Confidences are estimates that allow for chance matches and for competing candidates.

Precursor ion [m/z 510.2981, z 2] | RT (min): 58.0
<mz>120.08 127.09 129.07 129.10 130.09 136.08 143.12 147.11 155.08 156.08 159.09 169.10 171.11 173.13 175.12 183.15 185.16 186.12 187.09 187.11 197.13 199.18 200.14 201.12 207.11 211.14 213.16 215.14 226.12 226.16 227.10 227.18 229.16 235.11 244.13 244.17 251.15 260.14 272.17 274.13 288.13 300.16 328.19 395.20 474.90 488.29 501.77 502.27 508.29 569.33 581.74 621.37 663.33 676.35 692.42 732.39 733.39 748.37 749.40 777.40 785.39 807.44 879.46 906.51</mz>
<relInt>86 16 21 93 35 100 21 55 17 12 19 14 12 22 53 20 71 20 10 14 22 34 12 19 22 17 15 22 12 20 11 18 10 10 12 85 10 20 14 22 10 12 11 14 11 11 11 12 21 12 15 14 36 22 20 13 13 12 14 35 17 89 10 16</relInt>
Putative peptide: LVDAIIYGR
Assignment confidence: firm
Error: +0.5 ppm; Intensity explained: 28%; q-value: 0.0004; Neutral mass: 1018.582 Da; Residues the ladder does not order: Y7-G8
Assignments: y1 = 175.12, y3 = 395.20, y4 = 508.29, y5 = 621.37, y6 = 692.42, y7 = 807.44, y8 = 906.51, b2 = 213.16, b3 = 328.19, a2 = 185.16, DAI internal = 300.16, immonium Y = 136.08

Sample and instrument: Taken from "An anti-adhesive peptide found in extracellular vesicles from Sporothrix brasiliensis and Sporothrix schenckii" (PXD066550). Sample species: Sporothrix sp. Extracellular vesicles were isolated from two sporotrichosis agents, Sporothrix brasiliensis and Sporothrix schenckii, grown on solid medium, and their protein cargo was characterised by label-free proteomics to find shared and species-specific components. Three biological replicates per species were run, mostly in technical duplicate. Enzyme: trypsin. Data were collected with HCD fragmentation on Orbitrap Exploris 480.